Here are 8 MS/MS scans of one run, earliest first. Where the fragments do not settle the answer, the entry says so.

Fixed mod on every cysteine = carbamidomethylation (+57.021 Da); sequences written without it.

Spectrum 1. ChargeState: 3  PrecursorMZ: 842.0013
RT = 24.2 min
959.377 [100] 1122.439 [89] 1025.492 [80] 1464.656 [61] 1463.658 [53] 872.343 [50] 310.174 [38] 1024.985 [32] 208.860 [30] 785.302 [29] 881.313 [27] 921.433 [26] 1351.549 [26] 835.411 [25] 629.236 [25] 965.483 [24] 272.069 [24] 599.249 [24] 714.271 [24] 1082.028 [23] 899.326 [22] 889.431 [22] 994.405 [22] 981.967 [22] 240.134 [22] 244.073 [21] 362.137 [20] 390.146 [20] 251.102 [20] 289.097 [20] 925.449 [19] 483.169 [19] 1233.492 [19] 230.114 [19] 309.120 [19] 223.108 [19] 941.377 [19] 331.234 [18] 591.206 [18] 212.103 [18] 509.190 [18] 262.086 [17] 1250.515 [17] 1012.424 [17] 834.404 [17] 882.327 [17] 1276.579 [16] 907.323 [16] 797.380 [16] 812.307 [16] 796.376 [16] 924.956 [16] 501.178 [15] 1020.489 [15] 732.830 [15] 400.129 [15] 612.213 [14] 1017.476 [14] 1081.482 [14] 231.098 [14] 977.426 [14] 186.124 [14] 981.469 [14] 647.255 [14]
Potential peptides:
  YSEETSDSICTQYSSADCEKY at M+1 | 0.99
Formula: C103H151N25O45S2
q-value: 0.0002
Residues whose order the peaks leave open: Y1-S2, T5-D7, C18-E19, K20-Y21
Peak identities: a2 223.108, b2 251.102, y2 310.174, b3-H2O 362.137, int. CTQ 390.146, b4 509.190, y4 599.249, y5 714.271, y6 785.302, b7 812.307, y7 872.343, b8-H2O 881.313, b8 899.326, y8-H2O 941.377, y8 959.377, b9-H2O 994.405, b9 1012.424, y9 1122.439, y10-NH3 1233.492, y10 1250.515, y11 1351.549

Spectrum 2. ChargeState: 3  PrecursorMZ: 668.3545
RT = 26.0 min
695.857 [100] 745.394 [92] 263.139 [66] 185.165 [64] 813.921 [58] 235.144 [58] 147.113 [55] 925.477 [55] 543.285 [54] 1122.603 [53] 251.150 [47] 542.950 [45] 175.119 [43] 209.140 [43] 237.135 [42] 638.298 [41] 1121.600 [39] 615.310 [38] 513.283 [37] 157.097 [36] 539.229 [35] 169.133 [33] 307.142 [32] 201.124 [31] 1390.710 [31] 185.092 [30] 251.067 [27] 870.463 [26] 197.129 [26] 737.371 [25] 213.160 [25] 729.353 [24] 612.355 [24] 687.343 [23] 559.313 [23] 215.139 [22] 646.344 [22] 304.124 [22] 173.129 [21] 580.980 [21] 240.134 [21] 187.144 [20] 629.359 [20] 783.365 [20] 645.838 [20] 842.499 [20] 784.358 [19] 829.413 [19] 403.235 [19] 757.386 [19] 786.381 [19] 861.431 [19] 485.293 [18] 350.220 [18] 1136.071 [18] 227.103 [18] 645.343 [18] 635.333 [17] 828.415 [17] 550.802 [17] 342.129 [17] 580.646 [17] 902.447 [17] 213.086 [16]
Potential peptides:
  VYLHVTGDQFGRPISGQK at M+1 | 0.99
Formula: C90H140N26O26
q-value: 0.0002
Residues whose order the peaks leave open: V1-Y2, G7-D8, Q9-R12, P13-Q17
Peak identities: y1 147.113, a2 235.144, b2 263.139, int. LHV 350.220, b4 513.283, y15+++ 542.950, y15+++ isotope 543.285, y10-NH3++ 550.802, y10++ 559.313, y16+++ 580.646, y16+++ isotope 580.980, b5 612.355, y6 629.359, y12++ 645.343, b12++ 687.343, y13++ 695.857, y14++ 745.394, y15++ 813.921, y16++ 870.463, y13 1390.710

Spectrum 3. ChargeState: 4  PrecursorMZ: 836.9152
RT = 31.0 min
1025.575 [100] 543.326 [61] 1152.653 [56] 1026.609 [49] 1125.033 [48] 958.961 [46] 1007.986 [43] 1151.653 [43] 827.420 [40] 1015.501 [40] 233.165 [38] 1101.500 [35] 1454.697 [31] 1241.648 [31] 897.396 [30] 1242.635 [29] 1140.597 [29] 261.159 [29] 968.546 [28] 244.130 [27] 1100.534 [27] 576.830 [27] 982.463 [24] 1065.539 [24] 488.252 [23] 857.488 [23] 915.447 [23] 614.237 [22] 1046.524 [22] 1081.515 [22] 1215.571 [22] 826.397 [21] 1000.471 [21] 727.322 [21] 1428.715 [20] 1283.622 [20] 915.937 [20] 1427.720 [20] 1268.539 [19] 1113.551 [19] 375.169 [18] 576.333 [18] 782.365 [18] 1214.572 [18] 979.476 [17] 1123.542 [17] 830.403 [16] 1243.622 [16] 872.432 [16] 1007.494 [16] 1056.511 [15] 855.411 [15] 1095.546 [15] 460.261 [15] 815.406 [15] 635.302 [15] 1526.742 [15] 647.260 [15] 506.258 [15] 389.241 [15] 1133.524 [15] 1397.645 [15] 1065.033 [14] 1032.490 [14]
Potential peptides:
  SGVMLPANSDEIVLSSNCENSAVTVNKEHLK at M+2 | 0.90
Formula: C139H232N40O51S2
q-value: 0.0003
Residues whose order the peaks leave open: S1-V3, P6-S9, D10-E11, S16-V23, T24-K31
Peak identities: b3 244.130, b4 375.169, a5 460.261, b5 488.252, y16++ 915.447, y17++ 958.961, y8 968.546, y18++ 1015.501, y19-NH3++ 1056.511, y19++ 1065.033, y19++ isotope 1065.539, b11 1101.500, b12 1214.572, b12 isotope 1215.571, y22++ 1243.622

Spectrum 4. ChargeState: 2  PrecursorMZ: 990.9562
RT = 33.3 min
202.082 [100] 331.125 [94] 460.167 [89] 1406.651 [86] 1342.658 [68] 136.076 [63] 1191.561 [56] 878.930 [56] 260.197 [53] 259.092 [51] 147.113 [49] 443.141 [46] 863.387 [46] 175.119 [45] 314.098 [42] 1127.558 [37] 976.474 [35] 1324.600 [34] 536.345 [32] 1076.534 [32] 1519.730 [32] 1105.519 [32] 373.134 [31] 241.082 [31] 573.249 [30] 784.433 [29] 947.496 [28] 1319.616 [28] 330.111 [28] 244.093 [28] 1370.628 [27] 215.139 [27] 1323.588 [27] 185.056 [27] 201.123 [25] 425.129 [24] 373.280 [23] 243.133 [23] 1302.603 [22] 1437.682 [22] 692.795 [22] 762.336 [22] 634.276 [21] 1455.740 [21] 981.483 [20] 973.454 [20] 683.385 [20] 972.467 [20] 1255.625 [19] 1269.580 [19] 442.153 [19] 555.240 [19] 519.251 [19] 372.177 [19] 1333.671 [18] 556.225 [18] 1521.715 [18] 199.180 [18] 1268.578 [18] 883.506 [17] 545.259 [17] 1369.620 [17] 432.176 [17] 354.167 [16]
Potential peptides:
  SNEELSQDEYTM(ox)YILK at M+2 | 0.99
Formula: C85H131N19O33S
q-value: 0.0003
Residues whose order the peaks leave open: S1-N2
Peak identities: imm Y 136.076, y1 147.113, b2-NH3 185.056, int. LS 201.123, b2 202.082, int. EL-CO 215.139, int. EE-H2O 241.082, int. EL 243.133, int. NE 244.093, int. EE 259.092, y2 260.197, b3-NH3 314.098, b3 331.125, int. EEL-H2O 354.167, int. EEL 372.177, int. NEE 373.134, y3 373.280, a4 432.176, b4-H2O 442.153, b4-NH3 443.141, b4 460.167, y4 536.345, a5 545.259, b5-H2O 555.240, b5-NH3 556.225, b5 573.249, y5 683.385, y6 784.433, y7 947.496, y8 1076.534, y9-CH4SO 1127.558, y9 1191.561, y10-CH4SO 1255.625, y10-NH3 1302.603, y10 1319.616, y11-CH4SO 1342.658, y11 1406.651, y12-CH4SO 1455.740, y12 1519.730

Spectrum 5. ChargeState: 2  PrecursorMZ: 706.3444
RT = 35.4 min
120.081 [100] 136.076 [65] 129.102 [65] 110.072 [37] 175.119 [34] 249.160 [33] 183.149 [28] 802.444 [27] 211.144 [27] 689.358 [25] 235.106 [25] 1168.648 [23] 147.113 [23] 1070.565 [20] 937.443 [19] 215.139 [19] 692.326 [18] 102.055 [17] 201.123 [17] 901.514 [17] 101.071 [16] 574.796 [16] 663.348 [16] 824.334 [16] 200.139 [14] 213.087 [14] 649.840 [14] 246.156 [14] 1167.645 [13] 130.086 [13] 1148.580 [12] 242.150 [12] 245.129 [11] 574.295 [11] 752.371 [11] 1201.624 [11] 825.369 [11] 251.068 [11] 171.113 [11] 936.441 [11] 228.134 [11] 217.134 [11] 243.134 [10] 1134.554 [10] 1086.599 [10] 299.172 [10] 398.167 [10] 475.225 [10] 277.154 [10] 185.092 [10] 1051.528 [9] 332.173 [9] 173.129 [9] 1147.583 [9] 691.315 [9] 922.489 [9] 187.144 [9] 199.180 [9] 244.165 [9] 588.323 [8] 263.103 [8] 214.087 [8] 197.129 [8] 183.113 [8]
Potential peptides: no peptide assigned

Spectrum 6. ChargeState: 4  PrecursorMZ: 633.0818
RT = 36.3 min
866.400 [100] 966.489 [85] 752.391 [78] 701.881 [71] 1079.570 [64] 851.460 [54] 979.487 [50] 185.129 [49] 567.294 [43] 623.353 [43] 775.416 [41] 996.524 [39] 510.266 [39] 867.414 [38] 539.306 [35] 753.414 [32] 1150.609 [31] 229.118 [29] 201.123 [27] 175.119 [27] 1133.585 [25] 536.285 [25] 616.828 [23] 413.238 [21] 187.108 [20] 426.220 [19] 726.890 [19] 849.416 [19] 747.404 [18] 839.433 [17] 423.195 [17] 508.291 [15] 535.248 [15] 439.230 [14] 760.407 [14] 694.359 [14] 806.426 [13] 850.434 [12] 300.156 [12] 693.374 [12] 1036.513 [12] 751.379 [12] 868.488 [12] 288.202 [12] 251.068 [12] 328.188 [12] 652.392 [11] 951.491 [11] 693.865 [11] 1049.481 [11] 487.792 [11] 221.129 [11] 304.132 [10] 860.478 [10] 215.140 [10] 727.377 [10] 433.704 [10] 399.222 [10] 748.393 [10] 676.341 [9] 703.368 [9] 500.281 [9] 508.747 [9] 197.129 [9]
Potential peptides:
  IGDHITGGDLFGIVHENTLLNHR at M+1 | 0.99
Formula: C111H174N34O34
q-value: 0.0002
Residues whose order the peaks leave open: I1-D3, T6-G7, G12-I13, E16-T18, N21-H22
Peak identities: y1 175.119, b4 423.195, y3 426.220, b9++ 433.704, a5 508.291, b5 536.285, y4 539.306, y9++ 567.294, y10++ 616.828, y5 652.392, b7-H2O 676.341, y12-NH3++ 693.374, b7 694.359, y12++ 701.881, y20+++ 748.393, b8 751.379, y13++ 775.416, b9 866.400, a10 951.491, b10 979.487, y8 996.524, y9 1133.585

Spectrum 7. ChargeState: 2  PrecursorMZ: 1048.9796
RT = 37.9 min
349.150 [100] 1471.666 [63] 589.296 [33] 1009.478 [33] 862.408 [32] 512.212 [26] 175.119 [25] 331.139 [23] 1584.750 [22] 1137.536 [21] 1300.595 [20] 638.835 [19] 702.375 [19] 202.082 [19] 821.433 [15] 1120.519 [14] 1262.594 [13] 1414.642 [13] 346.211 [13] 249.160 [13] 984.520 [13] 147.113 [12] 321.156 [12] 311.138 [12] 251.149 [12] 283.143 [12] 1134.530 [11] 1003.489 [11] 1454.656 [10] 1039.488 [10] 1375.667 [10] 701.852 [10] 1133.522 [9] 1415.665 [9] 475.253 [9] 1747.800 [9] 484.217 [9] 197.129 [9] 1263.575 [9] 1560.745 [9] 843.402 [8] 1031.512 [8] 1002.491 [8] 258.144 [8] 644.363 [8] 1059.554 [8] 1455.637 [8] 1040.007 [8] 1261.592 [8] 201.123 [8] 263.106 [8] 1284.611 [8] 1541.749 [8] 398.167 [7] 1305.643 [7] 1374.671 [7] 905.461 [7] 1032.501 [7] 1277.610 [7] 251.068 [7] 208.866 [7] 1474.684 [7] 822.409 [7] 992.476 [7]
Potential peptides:
  NSFYIGNYQFCINEAQK at M+1 | 0.99
Formula: C94H134N24O29S
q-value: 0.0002
Residues whose order the peaks leave open: N1-S2, A15-Q16
Peak identities: y1 147.113, b2 202.082, y2-NH3 258.144, int. FY-CO 283.143, int. FY 311.138, a3 321.156, b3-H2O 331.139, y3 346.211, b3 349.150, y4 475.253, a4 484.217, b4 512.212, y5 589.296, y6 702.375, y7 862.408, y8 1009.478, parent-H2O++ 1039.488, y9-NH3 1120.519, y9 1137.536, y10 1300.595, y11 1414.642, y12-NH3 1454.656, y12 1471.666, y13 1584.750, y14 1747.800

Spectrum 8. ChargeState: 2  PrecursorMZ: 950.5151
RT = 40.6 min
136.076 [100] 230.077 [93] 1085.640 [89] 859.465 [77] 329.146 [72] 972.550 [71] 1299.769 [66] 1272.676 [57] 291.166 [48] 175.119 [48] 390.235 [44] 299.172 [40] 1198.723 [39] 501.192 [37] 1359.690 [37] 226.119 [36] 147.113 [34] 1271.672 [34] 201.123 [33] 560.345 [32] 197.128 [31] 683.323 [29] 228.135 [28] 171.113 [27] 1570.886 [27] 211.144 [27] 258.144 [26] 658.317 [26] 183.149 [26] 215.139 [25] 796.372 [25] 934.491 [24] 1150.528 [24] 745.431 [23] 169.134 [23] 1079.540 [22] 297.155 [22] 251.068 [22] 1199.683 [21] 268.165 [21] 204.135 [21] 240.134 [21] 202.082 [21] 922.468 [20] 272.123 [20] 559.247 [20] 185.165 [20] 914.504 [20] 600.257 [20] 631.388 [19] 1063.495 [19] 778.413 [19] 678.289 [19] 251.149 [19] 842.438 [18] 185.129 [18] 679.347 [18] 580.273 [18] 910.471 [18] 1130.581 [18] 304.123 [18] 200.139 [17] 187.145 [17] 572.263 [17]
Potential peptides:
  NDVGDVTILINNAGIVSGK at M+1 | 0.99
Formula: C81H139N23O29
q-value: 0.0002
Residues whose order the peaks leave open: N1-D2, G4-D5, G14-I15
Peak identities: y1 147.113, int. GI 171.113, int. TI-CO 187.145, int. TI-H2O 197.128, int. IN-CO 200.139, int. VT 201.123, a2 202.082, y2 204.135, int. TI 215.139, int. IN 228.135, b2 230.077, int. DVG 272.123, y3 291.166, b3 329.146, y4 390.235, b5 501.192, y6 560.345, b6 600.257, y7 631.388, y8 745.431, b8-H2O 796.372, y9-NH3 842.438, y9 859.465, y10 972.550, y11 1085.640, y12 1198.723, y13 1299.769, y16 1570.886

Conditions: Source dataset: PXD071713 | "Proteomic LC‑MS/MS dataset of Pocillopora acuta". The sample material stems from Pocillopora acuta. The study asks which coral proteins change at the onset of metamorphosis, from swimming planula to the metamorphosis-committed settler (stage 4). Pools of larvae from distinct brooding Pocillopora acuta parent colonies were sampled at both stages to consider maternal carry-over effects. Pools of 10 larvae extracted with TFA and neutralised with Tris, reduced (TCEP), alkylated (chloroacetamide), trypsin-digested and C18-desalted. NanoLC on CSH C18 with a 45 min gradient, Q Exactive HF, positive ESI, Top20 DDA. The sample: material: whole larvae (pool of 10); time: planula larva. Proteolytic enzyme: trypsin. The mass spectrometer used was Q Exactive HF, with HCD as the fragmentation method.